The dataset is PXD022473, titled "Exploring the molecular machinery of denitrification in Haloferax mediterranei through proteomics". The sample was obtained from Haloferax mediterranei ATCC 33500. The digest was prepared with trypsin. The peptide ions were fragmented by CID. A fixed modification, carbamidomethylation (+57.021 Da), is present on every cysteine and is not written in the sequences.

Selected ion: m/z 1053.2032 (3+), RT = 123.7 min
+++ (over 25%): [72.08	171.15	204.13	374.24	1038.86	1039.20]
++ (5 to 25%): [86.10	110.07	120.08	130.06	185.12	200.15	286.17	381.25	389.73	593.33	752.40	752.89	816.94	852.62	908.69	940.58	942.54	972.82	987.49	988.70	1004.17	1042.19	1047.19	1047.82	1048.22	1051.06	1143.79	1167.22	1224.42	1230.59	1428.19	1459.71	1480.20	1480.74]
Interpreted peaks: [(204.13, "y2"), (374.24, "y4"), (752.40, "y13++"), (816.94, "y14++"), (1230.59, "y21++"), (1480.20, "y26++"), (286.17, "b3"), (1428.19, "b25++"), (389.73, "y7-NH3++"), (381.25, "b4-H2O"), (171.15, "a2"), (1047.19, "parent-H2O+++"), (72.08, "imm. V"), (86.10, "imm. L/I"), (110.07, "imm. H"), (120.08, "imm. F")]
Sequence: VVSLADIFEHVEGEEFGDFIELHK[+43.0058]AVGK 0.30
Precursor neutral mass: 3156.588 Da